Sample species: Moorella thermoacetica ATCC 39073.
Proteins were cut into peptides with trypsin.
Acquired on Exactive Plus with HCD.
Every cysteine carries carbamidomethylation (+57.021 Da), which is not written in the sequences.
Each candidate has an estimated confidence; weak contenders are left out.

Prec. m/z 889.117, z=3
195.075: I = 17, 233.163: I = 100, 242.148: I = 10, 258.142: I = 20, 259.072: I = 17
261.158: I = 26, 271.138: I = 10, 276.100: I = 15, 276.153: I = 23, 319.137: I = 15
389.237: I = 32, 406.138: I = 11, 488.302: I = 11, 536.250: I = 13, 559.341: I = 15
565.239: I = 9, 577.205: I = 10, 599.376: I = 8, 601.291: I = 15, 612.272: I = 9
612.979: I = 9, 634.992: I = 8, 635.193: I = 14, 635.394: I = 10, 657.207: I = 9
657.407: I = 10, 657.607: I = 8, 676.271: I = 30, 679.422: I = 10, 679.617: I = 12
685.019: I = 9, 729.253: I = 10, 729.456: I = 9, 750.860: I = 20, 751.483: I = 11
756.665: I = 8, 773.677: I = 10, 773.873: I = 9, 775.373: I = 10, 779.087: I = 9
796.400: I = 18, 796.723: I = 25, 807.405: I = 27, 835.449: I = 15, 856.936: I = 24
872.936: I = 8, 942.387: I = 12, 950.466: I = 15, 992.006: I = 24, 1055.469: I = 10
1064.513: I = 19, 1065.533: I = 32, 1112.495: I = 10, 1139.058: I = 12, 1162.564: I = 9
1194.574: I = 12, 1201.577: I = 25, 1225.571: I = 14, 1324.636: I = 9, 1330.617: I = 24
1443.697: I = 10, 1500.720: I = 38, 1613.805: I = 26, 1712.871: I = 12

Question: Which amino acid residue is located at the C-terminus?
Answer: K = lysine.

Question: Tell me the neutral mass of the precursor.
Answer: 2664.329 Da, which is the difference m/z − 1.00728 multiplied by 3.

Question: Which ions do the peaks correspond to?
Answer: 276.153 (y2); 389.237 (y3); 488.302 (y4); 559.341 (y5); 835.449 (y7); 1064.513 (y9); 1201.577 (y10); 601.291 (y10++); 1330.617 (y11); 1443.697 (y12); 1500.720 (y13); 750.860 (y13++); 1613.805 (y14); 807.405 (y14++); 1712.871 (y15); 856.936 (y15++); 992.006 (y18++); 1065.533 (y19++); 261.158 (b2); 536.250 (b4); 258.142 (y2-H2O); 1194.574 (y21-NH3++); 233.163 (a2); 242.148 (internal IQ); 271.138 (internal GNV); 276.100 (internal QM[Oxidation]); 319.137 (internal FGN)

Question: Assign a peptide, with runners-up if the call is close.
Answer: FIQM[Oxidation]FGNVVLGIEHNDFEAVLEK
Match probability: 0.99
Not ruled out: none

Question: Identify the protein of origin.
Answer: Pyruvate, phosphate dikinase (Moth_0607, Q2RKV2), residues 138 to 160; the same sequence is also encoded elsewhere (other genes: 1).

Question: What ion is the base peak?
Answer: m/z 233.163 is identified as a2, representing the first 2 residues (FI), charge 1+, minus CO.

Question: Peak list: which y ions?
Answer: y2, y3, y4, y5, y7, y9, y10, y11, y12, y13, y14, y15, y18 and y19.